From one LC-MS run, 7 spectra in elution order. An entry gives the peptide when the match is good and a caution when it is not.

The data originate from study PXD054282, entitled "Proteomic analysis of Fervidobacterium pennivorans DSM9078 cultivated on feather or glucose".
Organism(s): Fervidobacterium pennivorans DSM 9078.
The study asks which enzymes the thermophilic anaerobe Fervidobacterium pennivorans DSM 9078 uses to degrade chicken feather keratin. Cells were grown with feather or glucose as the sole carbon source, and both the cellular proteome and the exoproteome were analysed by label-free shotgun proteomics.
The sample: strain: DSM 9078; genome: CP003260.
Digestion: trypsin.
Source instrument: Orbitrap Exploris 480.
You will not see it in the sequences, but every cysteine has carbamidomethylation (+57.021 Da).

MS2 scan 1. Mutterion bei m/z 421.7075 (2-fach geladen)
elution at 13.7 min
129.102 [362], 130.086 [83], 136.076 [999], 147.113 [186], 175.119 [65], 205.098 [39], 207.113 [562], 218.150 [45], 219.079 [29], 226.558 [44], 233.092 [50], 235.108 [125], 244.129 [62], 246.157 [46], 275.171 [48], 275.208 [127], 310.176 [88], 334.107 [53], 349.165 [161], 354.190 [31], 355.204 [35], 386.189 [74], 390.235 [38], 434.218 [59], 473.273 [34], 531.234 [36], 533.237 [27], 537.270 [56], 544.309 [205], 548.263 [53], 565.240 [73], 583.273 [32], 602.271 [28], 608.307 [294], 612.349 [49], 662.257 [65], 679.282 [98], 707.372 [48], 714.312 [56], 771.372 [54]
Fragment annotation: 136.08 immonium Y | 129.10 y1-18 | 147.11 y1 | 679.28 b6-17 | 310.18 y2 | 130.09 y1-17 | 714.31 y6 | 583.27 y5 | 533.24 b5
Likeliest peptide: KMGTDYK
Confidence: tentative
Measured neutral mass: 841.400 Da

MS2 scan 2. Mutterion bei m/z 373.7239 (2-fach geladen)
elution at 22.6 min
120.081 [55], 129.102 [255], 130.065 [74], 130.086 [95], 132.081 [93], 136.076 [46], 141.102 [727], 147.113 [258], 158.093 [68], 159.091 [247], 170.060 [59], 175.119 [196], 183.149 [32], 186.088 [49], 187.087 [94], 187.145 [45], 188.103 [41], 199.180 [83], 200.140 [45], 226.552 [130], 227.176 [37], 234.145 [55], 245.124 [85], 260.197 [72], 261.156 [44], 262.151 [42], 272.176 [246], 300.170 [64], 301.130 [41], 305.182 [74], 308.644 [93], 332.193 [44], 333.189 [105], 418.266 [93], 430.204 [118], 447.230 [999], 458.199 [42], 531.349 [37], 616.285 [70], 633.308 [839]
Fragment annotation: 147.11 y1 | 129.10 y1-18 | 130.09 y1-17 | 418.27 y4 | 305.18 y3 | 234.15 y2 | 188.10 a2 | 531.35 y5
Likeliest peptide: NTLLASK
Confidence: fair
Other possibilities: NTLIASK (speculative)
Mass alone cannot separate the I and L versions.
Measured neutral mass: 745.433 Da

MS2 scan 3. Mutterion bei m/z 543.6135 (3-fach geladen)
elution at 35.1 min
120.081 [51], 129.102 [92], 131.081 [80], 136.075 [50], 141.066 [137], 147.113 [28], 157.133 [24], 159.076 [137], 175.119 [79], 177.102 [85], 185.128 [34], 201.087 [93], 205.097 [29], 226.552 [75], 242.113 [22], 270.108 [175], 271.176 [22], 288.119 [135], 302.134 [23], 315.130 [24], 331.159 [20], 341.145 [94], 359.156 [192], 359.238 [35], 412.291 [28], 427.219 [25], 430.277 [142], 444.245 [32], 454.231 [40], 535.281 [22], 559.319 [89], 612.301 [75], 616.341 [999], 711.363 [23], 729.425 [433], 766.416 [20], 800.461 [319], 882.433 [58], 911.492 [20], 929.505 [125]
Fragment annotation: 129.10 y1-18 | 136.08 immonium Y | 454.23 b4-17 | 147.11 y1 | 766.42 y6
Likeliest peptide: LNDKYTQYTNLQK
Confidence: tentative
Measured neutral mass: 1627.819 Da
Probably mixed in: GTEAIGEAAIR/2 at m/z 544.29, with 159.08 b2 | 175.12 y1 | 288.12 b3 | 359.16 b4 | 359.24 y3 | 430.28 y4 | 559.32 y5 | 616.34 y6 | 729.43 y7 | 800.46 y8 | 929.51 y9

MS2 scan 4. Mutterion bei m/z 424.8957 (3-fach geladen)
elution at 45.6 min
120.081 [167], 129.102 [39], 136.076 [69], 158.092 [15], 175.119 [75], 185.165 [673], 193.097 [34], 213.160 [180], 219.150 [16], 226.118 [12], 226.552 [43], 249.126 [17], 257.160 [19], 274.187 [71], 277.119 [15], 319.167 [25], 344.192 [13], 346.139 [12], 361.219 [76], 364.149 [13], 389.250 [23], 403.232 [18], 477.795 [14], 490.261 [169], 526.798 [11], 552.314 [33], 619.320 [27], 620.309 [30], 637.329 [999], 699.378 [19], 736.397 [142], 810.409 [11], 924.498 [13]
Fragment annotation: no assignments
Likeliest peptide: unassigned
Measured neutral mass: 1271.665 Da

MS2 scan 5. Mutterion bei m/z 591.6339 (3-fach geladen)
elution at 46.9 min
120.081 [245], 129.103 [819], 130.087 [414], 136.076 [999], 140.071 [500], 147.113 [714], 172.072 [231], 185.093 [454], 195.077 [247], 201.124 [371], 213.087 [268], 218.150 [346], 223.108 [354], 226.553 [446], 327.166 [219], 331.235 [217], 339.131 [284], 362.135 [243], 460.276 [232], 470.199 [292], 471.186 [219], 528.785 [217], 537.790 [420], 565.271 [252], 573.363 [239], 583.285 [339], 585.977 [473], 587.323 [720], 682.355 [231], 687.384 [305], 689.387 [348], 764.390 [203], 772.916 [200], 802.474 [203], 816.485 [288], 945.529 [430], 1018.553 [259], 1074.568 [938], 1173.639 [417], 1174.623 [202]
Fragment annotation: 129.10 y1-18 | 147.11 y1 | 130.09 y1-17 | 120.08 immonium F
Likeliest peptide: QSHNIVAFLDEDEKK
Confidence: tentative
Other possibilities: CTVTHPESGTLTGTIAK (speculative); KVDENSSRFGYTIEK (speculative)
Another sequence also explains some of the peaks.
Measured neutral mass: 1771.880 Da
Probably mixed in: QTGNSLVEEDKIELAK/3 at m/z 591.98, with 218.15 y2 | 331.24 y3 | 460.28 y4 | 573.36 y5 | 816.49 y7 | 945.53 y8 | 1074.57 y9 | 1173.64 y10

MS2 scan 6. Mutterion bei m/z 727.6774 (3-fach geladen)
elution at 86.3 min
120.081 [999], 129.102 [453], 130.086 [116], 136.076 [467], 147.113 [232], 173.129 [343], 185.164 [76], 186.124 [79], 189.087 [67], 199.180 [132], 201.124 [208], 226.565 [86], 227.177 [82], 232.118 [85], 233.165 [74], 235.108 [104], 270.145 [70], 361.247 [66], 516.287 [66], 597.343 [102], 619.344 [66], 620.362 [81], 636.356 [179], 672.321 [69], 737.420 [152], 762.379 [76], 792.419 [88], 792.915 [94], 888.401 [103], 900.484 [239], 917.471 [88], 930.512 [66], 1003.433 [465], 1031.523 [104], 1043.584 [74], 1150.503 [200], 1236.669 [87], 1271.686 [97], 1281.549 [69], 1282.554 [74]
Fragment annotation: no assignments
Likeliest peptide: not identified
Measured neutral mass: 2180.010 Da

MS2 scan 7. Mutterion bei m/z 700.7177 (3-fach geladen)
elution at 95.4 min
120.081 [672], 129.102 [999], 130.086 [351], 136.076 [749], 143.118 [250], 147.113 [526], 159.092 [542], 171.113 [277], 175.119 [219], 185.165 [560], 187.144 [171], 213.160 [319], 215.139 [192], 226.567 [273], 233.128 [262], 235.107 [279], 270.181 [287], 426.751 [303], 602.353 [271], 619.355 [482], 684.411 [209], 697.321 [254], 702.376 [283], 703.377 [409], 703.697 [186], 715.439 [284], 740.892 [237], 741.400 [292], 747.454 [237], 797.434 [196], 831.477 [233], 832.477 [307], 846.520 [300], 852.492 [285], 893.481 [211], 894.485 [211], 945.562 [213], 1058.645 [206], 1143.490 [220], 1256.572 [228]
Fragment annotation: no assignments
Likeliest peptide: unassigned
Measured neutral mass: 2099.131 Da